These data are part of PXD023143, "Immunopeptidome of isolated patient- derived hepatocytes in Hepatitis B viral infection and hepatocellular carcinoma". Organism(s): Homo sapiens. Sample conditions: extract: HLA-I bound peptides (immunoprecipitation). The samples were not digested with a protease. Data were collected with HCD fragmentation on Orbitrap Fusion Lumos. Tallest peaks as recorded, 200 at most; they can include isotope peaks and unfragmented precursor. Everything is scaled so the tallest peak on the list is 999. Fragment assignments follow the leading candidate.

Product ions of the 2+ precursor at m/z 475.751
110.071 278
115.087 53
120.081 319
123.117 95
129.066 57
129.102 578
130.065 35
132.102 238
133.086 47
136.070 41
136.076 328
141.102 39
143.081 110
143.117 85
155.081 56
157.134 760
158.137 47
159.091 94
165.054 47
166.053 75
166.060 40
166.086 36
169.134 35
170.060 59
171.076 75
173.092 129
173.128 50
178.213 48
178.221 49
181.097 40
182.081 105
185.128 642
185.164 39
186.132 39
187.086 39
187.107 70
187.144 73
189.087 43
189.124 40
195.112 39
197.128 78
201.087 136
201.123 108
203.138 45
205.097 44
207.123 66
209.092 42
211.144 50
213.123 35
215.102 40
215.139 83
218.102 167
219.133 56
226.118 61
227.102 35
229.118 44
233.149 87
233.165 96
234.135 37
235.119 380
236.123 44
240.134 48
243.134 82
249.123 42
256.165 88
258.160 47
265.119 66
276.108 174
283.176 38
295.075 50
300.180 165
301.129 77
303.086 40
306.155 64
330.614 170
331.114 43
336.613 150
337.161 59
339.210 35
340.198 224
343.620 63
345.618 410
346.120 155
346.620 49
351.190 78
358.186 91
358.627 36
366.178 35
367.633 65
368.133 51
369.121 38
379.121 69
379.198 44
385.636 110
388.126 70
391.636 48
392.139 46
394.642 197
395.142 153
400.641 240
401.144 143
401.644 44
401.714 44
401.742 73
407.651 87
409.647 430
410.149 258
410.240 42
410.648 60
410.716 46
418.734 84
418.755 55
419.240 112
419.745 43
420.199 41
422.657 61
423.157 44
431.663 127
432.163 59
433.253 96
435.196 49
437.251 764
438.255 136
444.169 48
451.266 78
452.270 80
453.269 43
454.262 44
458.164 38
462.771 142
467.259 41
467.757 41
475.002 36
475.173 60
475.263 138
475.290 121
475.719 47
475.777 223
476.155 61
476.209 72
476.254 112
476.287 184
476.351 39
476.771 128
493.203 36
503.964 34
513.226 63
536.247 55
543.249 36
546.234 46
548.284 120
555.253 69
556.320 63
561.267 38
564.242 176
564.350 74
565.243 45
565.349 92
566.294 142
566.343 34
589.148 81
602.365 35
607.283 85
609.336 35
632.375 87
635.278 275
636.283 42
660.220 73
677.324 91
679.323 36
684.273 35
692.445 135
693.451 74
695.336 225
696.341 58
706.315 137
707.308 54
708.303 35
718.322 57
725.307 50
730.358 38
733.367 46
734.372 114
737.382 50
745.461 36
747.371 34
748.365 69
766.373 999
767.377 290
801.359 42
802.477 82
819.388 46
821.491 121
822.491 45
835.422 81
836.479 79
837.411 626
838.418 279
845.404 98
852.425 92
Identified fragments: 132.102 is y1 | 203.138 is y2 | 340.198 is y3 | 437.251 is y4 | 566.294 is y5 | 695.336 is y6 | 766.373 is y7 | 837.411 is y8 | 185.128 is b2 | 256.165 is b3 | 748.365 is b7 | 419.240 is y4-H2O | 548.284 is y5-H2O | 677.324 is y6-H2O | 730.358 is b7-H2O | 157.134 is a2 | 306.155 is internal-PHA | 435.196 is internal-EPHA | 493.203 is internal-EEPH | 110.071 is immonium H | 158.137 is a2 iso1 | 186.132 is b2 iso1 | 438.255 is y4 iso1 | 696.341 is y6 iso1 | 767.377 is y7 iso1 | 838.418 is y8 iso1
Putative IDs:
1) LAAEEPHAL 99%
Modifications: none; Intensity explained: 30%; Cleavages seen: 8 of 8; Protein's organism: Homo sapiens; Measured neutral mass: 949.487 Da; Residues the ladder does not order: none